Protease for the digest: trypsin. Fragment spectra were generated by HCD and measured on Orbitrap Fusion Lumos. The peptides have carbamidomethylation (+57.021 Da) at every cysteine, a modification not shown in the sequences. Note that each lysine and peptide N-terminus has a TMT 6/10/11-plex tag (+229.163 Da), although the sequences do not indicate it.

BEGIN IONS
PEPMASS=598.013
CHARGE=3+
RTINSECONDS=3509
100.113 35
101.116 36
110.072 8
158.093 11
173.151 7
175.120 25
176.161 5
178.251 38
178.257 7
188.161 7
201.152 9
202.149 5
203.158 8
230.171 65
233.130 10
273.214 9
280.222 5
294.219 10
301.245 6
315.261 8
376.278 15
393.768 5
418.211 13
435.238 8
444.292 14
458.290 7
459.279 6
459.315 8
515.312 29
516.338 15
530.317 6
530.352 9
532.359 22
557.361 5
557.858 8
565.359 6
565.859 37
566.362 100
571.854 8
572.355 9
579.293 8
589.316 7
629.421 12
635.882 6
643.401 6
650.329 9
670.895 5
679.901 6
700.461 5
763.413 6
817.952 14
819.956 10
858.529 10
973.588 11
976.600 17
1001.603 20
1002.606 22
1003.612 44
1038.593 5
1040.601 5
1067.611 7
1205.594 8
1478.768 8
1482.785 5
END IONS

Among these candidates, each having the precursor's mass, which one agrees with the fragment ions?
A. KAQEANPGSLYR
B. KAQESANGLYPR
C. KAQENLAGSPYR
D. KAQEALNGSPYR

The peptide is KAQENLAGSPYR (C). In terms of matched b and y ions, the counts are 5 for A, 7 for B, 12 for C and 8 for D.

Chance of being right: 99%
Ion assignments:
175.120 y1
435.238 y3
579.293 y5
650.329 y6
763.413 y7
1205.594 y11
294.219 b1^2
393.768 b3^2
458.290 b4^2
515.312 b5^2
571.854 b6^2
635.882 b8^2
158.093 y1-NH3
418.211 y3-NH3
230.171 tag ion
572.355 b6^2 M+1